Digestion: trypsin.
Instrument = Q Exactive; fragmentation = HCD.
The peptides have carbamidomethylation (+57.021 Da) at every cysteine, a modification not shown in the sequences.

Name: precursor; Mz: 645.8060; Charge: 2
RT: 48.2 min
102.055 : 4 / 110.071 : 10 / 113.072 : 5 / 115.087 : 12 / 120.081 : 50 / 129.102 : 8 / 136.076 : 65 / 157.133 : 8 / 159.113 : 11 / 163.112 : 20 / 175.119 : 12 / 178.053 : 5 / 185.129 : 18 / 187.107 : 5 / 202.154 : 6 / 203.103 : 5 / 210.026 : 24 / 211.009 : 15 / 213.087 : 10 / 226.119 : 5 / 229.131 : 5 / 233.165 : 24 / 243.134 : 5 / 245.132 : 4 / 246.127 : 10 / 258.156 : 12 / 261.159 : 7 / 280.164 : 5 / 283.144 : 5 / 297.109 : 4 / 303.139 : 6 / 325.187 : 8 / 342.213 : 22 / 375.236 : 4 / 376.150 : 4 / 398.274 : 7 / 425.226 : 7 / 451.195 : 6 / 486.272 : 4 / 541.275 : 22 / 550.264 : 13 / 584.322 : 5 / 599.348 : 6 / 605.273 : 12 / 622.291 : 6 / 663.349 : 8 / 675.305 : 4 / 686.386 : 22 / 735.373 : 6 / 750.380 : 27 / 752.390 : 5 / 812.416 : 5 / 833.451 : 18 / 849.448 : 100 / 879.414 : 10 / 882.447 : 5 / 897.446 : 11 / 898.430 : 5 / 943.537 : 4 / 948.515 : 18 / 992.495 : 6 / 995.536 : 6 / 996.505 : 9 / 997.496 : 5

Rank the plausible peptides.
ETYFSIVM(+15.99)ER (very high, 99%)

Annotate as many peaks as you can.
{"175.12": "y1+ +R", "451.20": "y3+ +M(+15.99)E", "550.26": "y4+ +V", "663.35": "y5+ +I", "750.38": "y6+ +S", "897.45": "y7+ +F", "599.35": "y5-CH4SO+", "686.39": "y6-CH4SO+", "833.45": "y7-CH4SO+", "213.09": "b2-H2O+", "376.15": "b3-H2O+", "102.06": "a1+", "203.10": "a2+", "120.08": "immonium F", "136.08": "immonium Y"}